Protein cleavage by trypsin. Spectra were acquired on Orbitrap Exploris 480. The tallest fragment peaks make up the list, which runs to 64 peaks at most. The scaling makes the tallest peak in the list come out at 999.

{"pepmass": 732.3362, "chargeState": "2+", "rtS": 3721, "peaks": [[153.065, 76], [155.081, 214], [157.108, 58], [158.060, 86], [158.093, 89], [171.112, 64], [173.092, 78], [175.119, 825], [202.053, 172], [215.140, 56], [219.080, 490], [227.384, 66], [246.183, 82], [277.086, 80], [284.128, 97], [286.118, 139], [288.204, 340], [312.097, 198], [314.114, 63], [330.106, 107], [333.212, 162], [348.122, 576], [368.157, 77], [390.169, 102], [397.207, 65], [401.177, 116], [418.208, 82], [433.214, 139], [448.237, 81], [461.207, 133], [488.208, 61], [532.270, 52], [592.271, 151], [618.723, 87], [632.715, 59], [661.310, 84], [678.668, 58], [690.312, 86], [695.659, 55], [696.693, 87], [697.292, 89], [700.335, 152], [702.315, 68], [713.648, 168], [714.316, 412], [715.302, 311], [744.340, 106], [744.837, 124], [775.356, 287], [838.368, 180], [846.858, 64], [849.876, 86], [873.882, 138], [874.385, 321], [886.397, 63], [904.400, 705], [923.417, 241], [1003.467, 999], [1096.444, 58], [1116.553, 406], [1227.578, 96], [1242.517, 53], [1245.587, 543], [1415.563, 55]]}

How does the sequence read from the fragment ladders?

From precursor m/z 732.3362 and charge 2+, the neutral mass comes to 1462.658 Da.

y series, read from the C-terminus, beginning at water plus a proton (19.018):
y1 175.119: +156.101 = R
y2 288.204: +113.085 = L/I
y4 532.270: +244.066 = a gap (could be D + E, in either order)
y5 661.310: +129.040 = E
y6 775.356: +114.046 = N
y7 904.400: +129.044 = E
y8 1003.467: +99.067 = V
y9 1116.553: +113.086 = L/I
y10 1245.587: +129.034 = E
From: last y ion; to: whole peptide (MH+); difference: 218.08 = a gap (could be A + M(+15.99), or M + S, in either order)

From a start of one proton (1.007), the b ions read from the N-terminal end:
b2 219.080: +218.073 = a gap (could be A + M(+15.99), or M + S, in either order)
b3 348.122: +129.042 = E
b4 461.207: +113.085 = L/I

That gives (218.073 Da)ELVENE(244.066 Da)LR; these steps do not settle the rest. L stands for leucine or isoleucine, which have the same mass.

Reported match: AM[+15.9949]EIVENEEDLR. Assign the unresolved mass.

- AM[+15.9949]: calculated 218.073, observed 218.073
- ED: calculated 244.070, observed 244.066
The whole peptide comes to 1462.661 Da, against 1462.658 measured.

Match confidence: 99%
Fragment assignments: 155.081 -> b2-CH4SO, 157.108 -> y1-H2O, 158.093 -> y1-NH3, 175.119 -> y1, 219.080 -> b2, 277.086 -> internal-M[+15.9949]E, 288.204 -> y2, 348.122 -> b3, 390.169 -> internal-M[+15.9949]EI, 397.207 -> b4-CH4SO, 433.214 -> a4, 461.207 -> b4, 532.270 -> y4, 661.310 -> y5, 700.335 -> p-CH4SO++, 775.356 -> y6, 886.397 -> y7-H2O, 904.400 -> y7, 1003.467 -> y8, 1116.553 -> y9, 1227.578 -> y10-H2O, 1245.587 -> y10